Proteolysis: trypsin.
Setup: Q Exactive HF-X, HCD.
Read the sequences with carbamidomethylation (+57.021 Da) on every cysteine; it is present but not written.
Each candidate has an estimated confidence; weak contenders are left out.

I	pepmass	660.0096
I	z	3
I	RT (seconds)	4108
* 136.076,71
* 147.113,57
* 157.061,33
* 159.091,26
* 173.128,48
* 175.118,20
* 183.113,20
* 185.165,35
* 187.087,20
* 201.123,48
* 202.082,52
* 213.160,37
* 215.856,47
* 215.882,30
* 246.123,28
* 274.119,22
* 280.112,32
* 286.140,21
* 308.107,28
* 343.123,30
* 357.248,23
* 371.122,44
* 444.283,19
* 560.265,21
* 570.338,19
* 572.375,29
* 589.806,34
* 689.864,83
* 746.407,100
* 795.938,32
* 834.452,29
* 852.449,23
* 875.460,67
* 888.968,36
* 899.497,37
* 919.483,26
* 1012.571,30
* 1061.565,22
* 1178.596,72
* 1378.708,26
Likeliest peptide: SNGEVLSISEQFDKSPLK - 99%
Elemental formula: C86H140N22O31
Calculated monoisotopic mass: 1977.0055 Da
Mass error: +0.7 ppm
Intensity explained: 55%
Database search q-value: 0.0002
Observed mass: 1977.007 Da
Order not fixed by the main ion series: S1-N2, G3-E4, S7-I8, S9-D13, P16-L17
Identified fragments:
- 147.113: y1
- 357.248: y3
- 444.283: y4
- 572.375: y5
- 1178.596: y10
- 589.806: y10(2+)
- 1378.708: y12
- 689.864: y12(2+)
- 746.407: y13(2+)
- 795.938: y14(2+)
- 888.968: y16(2+)
- 202.082: b2
- 371.122: b4-NH3
- 173.128: internal LS-CO
- 183.113: internal LS-H2O
- 185.165: internal VL-CO
- 201.123: internal LS
- 213.160: internal VL
- 286.140: internal GEV